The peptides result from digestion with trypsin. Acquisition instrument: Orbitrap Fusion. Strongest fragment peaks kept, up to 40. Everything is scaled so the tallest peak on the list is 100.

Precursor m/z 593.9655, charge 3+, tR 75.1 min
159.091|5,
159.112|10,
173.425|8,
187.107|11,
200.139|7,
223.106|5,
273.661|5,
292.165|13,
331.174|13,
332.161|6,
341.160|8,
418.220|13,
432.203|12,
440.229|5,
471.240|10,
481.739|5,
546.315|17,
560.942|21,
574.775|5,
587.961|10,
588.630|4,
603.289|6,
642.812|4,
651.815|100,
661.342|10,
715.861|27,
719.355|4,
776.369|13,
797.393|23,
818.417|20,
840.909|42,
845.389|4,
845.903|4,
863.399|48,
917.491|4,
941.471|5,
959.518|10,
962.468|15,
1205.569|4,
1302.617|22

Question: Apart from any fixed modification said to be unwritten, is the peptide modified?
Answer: None.

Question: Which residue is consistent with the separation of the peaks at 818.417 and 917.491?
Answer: The interval measures 99.074 and matches valine (V), residue mass 99.068.

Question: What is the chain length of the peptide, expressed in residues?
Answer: 15 residues.

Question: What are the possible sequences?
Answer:
* VSYKPGWVSDDKGWR, probability 0.99

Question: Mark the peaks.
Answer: y11++ (651.815) | y7+ (863.399) | y14++ (840.909) | y12++ (715.861) | y13++ (797.393) | y11+ (1302.617) | y14+++ (560.942) | b7+ (818.417) | y4+ (546.315) | y8+ (962.468) | y3+ (418.220) | y5++ (331.174) | y6+ (776.369) | internal YK (292.165) | y7++ (432.203) | b2+ (187.107) | a2+ (159.112) | parent-H2O+++ (587.961) | y5+ (661.342) | internal PGW (341.160) | b3-H2O+ (332.161) | y10++ (603.289) | y9++ (574.775) | internal PGWV (440.229) | y8++ (481.739) | W immonium (159.091) | y4++ (273.661) | b8+ (917.491) | y11-H2O++ (642.812) | y10+ (1205.569) | y7-H2O+ (845.389)